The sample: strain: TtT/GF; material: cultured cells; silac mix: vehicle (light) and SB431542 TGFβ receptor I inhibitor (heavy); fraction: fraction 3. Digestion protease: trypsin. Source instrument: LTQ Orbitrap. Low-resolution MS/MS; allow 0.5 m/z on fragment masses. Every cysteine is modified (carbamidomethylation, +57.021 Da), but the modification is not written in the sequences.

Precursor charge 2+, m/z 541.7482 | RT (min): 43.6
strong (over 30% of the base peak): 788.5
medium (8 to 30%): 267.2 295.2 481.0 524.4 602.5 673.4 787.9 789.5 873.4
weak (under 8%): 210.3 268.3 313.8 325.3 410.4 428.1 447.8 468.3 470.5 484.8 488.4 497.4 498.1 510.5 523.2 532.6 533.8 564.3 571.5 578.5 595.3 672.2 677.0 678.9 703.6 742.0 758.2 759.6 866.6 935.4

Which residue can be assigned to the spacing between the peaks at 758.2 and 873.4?
The observed gap, 115.2, agrees with the residue mass of aspartate (D), 115.0.

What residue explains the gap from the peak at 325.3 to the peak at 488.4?
It works out to 163.1, which fits tyrosine (Y) (residue mass 163.1).

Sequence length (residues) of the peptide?
It contains 9 residues.

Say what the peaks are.
- 210.3: y2
- 267.2: a2
- 295.2: b2
- 325.3: y3
- 410.4: b3
- 481.0: b4
- 488.4: y4
- 595.3: b5
- 602.5: y5
- 673.4: y6
- 758.2: b6
- 788.5: y7
- 789.5: y7 M+1
- 873.4: b7
- 935.4: y8

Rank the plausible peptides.
FFDANYDGK(+6)
Confidence: 99%